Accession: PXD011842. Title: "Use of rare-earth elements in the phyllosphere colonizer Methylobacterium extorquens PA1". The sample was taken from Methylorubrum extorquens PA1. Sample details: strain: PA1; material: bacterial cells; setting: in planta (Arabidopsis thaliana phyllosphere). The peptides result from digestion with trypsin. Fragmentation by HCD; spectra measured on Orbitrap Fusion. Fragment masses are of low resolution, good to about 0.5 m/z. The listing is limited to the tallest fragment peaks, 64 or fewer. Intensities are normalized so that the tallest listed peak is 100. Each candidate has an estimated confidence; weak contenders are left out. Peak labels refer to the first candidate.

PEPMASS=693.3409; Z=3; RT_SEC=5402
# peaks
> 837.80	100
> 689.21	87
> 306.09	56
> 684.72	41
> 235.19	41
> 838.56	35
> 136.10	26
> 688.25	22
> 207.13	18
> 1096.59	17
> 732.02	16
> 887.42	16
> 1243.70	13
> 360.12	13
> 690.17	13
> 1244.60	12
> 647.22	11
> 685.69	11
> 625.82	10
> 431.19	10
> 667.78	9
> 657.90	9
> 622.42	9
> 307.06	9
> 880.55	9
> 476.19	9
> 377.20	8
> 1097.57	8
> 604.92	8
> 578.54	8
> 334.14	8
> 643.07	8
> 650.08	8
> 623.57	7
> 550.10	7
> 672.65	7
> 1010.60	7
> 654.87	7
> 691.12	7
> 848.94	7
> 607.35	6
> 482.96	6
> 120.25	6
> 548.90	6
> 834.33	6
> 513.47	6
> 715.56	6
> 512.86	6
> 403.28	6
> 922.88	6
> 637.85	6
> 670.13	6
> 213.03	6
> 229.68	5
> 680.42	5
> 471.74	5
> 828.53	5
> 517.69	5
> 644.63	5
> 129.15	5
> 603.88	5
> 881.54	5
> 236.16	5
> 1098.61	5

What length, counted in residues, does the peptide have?
18 residues.

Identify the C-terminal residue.
R (arginine).

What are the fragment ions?
476.19: y4; 880.55: y7; 1096.59: y9; 548.90: y9++; 1243.70: y10; 622.42: y10++; 657.90: y11++; 837.80: y14++; 887.42: y15++; 235.19: b2; 306.09: b3; 828.53: y14-H2O++; 207.13: a2; 377.20: a4; 120.25: immonium F; 136.10: immonium Y; 881.54: y7 13C; 1097.57: y9 13C; 1244.60: y10 13C

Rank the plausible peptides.
1. YAAVPDFAFSEFKEMVAR | 98%

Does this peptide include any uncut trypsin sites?
1 missed: after K13.

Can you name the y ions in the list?
y4, y7, y9, y10, y11, y14 and y15.

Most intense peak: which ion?
The m/z 837.80 peak is y14++, meaning the last 14 residues (PDFAFSEFKEMVAR), charge 2+.

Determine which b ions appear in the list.
b2 and b3.